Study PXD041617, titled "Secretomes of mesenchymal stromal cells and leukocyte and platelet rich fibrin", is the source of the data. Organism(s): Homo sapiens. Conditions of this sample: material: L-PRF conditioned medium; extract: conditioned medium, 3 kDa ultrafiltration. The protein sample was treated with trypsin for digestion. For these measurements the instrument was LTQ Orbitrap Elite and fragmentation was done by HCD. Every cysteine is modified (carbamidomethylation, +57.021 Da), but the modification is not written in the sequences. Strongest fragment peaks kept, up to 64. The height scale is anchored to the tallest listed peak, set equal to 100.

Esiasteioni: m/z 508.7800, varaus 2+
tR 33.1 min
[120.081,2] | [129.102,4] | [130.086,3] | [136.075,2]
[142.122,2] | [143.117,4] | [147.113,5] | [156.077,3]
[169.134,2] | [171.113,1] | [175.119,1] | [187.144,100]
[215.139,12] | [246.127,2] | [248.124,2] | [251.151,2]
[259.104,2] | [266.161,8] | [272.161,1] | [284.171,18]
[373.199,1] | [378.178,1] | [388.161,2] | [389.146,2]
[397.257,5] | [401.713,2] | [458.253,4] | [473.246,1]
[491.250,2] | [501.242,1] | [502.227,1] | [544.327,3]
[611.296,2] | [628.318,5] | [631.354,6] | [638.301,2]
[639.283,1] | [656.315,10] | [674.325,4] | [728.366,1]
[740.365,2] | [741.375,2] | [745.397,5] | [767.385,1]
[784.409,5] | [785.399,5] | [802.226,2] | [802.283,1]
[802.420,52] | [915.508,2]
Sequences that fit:
#1 TLGNSFLHK, probability 99%
Modifications: none
Chemical formula: C46H73N13O13
Monoisotopic mass: 1015.5451 Da
Mass error: +0.4 ppm
Cleavages seen: 8 of 8
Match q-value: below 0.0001
Protein match: von Willebrand factor (VWF, P04275)
Protein positions: 1862-1870
Species: Homo sapiens
Observed mass: 1015.545 Da
Stretches of unproven order: none
Peak annotations: [(120.081, "imm(F)"), (129.102, "y1-H2O"), (130.086, "y1-NH3"), (143.117, "internal LG-CO"), (147.113, "y1"), (171.113, "internal LG"), (187.144, "a2"), (215.139, "b2"), (251.151, "internal LH"), (259.104, "internal GNS"), (266.161, "y2-H2O"), (272.161, "b3"), (284.171, "y2"), (373.199, "y6(2+)"), (397.257, "y3"), (401.713, "y7(2+)"), (458.253, "y8(2+)"), (544.327, "y4"), (631.354, "y5"), (728.366, "y6-NH3"), (745.397, "y6"), (784.409, "y7-H2O"), (785.399, "y7-NH3"), (802.420, "y7"), (915.508, "y8")]